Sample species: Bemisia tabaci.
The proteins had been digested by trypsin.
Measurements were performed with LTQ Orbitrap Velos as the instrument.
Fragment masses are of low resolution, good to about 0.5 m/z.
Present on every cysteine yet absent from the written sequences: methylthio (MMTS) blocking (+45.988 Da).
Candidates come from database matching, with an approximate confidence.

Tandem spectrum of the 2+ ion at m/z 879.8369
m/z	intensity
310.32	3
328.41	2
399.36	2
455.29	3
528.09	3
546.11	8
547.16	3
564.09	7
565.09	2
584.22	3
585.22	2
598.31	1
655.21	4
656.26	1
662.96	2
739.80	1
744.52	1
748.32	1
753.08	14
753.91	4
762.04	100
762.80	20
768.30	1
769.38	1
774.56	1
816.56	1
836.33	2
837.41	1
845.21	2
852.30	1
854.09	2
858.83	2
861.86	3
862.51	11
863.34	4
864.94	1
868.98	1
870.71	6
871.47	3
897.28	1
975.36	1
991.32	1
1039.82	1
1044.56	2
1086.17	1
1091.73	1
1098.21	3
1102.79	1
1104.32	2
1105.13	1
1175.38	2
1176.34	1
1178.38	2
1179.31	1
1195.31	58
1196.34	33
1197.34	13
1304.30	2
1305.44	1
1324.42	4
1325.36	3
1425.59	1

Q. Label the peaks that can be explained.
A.
mz,ion
455.29,y3
584.22,y4
655.21,y5
1098.21,y9
1195.31,y10
1324.42,y11
762.04,y13^2
564.09,b5
862.51,b8
753.08,y13-18^2
546.11,b5-18
845.21,b8-17
870.71,precursor-18^2
547.16,b5-18 isotope
565.09,b5 isotope
656.26,y5 isotope
863.34,b8 isotope
1196.34,y10 isotope
1325.36,y11 isotope

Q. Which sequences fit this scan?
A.
1. SCPTEPSNELAECMR (prob. 0.99)

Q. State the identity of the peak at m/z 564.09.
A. Identity of m/z 564.09: b5 - the first 5 residues (SCPTE), charge 1+.

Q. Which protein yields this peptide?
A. Carboxylic ester hydrolase (BEMITA_LOCUS12924, A0A9P0AJY5), residues 282 to 296 (shared; other genes: 1).

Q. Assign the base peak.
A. m/z 762.04 is y13^2: the last 13 residues (PTEPSNELAECMR), charge 2+.

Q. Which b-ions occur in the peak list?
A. b5 and b8.